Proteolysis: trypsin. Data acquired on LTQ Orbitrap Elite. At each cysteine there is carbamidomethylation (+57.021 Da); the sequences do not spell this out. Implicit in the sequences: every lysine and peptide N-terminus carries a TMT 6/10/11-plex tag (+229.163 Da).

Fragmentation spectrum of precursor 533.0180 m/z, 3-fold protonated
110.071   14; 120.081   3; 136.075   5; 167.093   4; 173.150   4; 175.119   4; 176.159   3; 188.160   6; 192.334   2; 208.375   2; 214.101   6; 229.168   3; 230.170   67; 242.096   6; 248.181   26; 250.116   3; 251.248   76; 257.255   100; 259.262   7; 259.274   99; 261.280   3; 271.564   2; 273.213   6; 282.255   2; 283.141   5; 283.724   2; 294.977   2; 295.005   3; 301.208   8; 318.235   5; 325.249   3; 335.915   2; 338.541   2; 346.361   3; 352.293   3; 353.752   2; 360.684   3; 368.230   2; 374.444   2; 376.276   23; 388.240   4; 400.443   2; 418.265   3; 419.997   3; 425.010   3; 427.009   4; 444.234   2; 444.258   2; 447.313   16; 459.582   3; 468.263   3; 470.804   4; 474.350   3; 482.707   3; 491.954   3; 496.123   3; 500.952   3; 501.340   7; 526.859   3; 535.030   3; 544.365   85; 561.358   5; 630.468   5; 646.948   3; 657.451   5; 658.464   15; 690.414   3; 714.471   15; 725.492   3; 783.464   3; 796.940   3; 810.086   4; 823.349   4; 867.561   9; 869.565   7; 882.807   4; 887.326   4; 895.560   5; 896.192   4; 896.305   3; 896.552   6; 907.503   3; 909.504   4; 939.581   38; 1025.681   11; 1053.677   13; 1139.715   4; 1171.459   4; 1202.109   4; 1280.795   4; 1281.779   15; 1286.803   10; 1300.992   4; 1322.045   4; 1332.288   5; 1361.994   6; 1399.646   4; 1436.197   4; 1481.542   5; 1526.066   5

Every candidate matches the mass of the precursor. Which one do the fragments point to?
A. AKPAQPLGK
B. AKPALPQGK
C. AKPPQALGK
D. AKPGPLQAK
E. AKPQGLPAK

Candidate E, AKPQGLPAK.

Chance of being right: 99%
Peaks accounted for:
- intact tag, 230.17
- a1, 273.21
- PQG internal, 283.14
- b1, 301.21
- y1, 376.28
- y2, 447.31
- b5++, 470.80
- y3, 544.37
- a2, 630.47
- y4, 657.45
- b2, 658.46
- y5, 714.47
- y7, 939.58
- a6, 1025.68
- b6, 1053.68